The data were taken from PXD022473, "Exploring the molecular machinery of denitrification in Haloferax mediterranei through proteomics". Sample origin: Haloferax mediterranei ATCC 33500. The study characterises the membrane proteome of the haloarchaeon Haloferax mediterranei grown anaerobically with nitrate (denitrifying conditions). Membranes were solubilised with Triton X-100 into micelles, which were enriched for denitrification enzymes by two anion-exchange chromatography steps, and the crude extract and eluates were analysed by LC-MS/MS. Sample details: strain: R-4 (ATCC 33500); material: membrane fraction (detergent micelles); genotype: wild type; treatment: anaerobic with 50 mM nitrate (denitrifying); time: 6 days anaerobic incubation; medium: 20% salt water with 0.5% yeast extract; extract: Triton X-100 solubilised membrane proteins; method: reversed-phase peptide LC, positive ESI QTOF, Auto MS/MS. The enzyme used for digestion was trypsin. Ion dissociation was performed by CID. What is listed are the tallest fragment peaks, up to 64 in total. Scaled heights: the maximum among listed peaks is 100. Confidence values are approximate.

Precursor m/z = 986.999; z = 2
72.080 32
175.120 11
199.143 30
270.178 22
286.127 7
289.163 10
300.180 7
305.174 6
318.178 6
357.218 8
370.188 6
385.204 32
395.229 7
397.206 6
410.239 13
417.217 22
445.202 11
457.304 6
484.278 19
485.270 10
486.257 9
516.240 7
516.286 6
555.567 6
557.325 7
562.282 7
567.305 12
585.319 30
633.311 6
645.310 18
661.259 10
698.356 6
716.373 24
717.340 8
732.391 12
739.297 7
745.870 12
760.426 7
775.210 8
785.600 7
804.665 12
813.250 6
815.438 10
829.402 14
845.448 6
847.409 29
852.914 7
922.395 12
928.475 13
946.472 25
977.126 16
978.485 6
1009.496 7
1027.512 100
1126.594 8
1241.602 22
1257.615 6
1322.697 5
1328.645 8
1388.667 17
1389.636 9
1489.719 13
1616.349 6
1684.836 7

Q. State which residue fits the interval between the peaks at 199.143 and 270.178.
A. Here the gap is 71.035, a match for alanine (A) with its residue mass of 71.037.

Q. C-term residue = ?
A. Arginine, R.

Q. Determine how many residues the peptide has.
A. It has 18 residues.

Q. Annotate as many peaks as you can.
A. y1 (175.120), y2 (289.163), y3 (417.217), y4 (516.286), y6 (716.373), y7 (815.438), y9 (1027.512), y10 (1126.594), y11 (1241.602), y12 (1388.667), y13 (1489.719), b2 (199.143), b3 (270.178), b4 (385.204), b5 (484.278), b6 (585.319), b7 (732.391), b8 (847.409), b9 (946.472), b12 (1257.615), b13 (1328.645), b16 (1684.836), y6-H2O (698.356), y9-H2O (1009.496), b6-H2O (567.305), b8-H2O (829.402), b9-H2O (928.475), a6 (557.325), p-NH3 2+ (978.485), imm V (72.080)

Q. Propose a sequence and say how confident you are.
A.
- VVADVTFDVPDVAEVQNR (confidence 99%)

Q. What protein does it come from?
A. Zinc-dependent metalloprotease (HFX_2780, I3R896), residues 62 to 79.